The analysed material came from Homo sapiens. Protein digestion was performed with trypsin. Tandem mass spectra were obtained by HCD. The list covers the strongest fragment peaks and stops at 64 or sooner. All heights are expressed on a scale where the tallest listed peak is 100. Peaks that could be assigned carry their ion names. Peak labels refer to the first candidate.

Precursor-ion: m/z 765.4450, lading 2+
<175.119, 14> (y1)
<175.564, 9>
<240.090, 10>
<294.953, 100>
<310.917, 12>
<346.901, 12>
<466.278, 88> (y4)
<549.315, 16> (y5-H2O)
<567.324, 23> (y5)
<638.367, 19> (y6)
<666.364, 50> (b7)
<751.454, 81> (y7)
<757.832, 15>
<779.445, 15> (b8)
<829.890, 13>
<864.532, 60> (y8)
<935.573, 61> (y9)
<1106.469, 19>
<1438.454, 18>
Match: LGLSSHAIIATPPPR
Reliability: secure
Monoisotopic mass: 1528.8726 Da; Precursor error: +1.9 ppm; Share of listed intensity explained: 67%; Bonds covered: 7 of 14; Protein match: von Willebrand factor A domain-containing protein 3B (VWA3B, Q502W6); Taxon: Homo sapiens; Neutral mass: 1528.875 Da